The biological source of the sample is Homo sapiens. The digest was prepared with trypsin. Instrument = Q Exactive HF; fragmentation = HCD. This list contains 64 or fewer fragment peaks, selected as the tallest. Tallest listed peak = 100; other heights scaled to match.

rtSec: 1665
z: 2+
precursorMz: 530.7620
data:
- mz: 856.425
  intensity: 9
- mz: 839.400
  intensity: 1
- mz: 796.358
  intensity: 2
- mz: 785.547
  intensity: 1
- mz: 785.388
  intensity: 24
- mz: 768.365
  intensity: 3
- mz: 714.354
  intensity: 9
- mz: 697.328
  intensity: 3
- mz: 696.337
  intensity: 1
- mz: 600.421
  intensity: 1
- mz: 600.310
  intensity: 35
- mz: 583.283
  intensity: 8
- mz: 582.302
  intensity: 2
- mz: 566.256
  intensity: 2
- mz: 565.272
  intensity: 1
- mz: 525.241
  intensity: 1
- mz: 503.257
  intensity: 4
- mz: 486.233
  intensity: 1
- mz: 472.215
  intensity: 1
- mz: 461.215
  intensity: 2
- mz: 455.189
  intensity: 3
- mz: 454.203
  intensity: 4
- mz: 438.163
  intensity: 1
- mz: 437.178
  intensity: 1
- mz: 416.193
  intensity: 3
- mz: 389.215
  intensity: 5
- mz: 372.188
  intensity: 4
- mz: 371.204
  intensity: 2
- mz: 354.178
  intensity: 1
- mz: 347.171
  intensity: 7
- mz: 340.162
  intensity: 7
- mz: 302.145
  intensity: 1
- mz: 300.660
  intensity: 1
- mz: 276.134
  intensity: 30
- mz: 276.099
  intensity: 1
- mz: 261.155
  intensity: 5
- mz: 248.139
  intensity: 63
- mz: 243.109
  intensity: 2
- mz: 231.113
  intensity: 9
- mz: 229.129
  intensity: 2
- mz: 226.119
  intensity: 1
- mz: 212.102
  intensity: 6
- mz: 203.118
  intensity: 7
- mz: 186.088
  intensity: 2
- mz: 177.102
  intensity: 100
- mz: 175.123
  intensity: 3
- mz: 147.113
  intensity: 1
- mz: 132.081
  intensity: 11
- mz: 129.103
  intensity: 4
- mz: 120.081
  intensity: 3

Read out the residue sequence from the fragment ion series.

Precursor (2+) at m/z 530.7620: neutral mass 1059.509 Da.

Reading from the C-terminal end, the y series starts at water plus a proton (19.018):
y1 147.113: +128.095 = K
y2 261.155: +114.042 = N
y3 389.215: +128.060 = Q
y4 503.257: +114.042 = N
y5 600.310: +97.053 = P
y6 714.354: +114.044 = N
y7 785.388: +71.034 = A
y8 856.425: +71.037 = A
Subtract the last y ion from the whole peptide (MH+): 204.09 = F with the terminal +57.02

The b series goes from the N-terminus, and its starting value is a proton (1.007):
b2 276.134: +275.127 = a gap that may be F + Q, or K + M(+15.99) (this step gives no order)
b3 347.171: +71.037 = A
b4 461.215: +114.044 = N

Result: [Carbamidomethyl]-FAANPNQNK, 1059.510 Da (calculated).

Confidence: fairly confident, 90%
Fragment assignments:
a1 177.102
a2 248.139
y5 600.310
b2 276.134
y7 785.388
y8 856.425
y6 714.354
y5-NH3 583.283
PNQ internal 340.162
b3 347.171
NP internal 212.102
y3 389.215
y2 261.155
NPNQ internal 454.203
y3-NH3 372.188
y4 503.257
y1-H2O 129.103
imm F 120.081
y7-NH3 768.365
y6-NH3 697.328
y3-H2O 371.204
NQ internal 243.109
AN internal 186.088
b4 461.215
y5++ 300.660
y1 147.113
y4-NH3 486.233
AANP internal 354.178
y8-NH3 839.400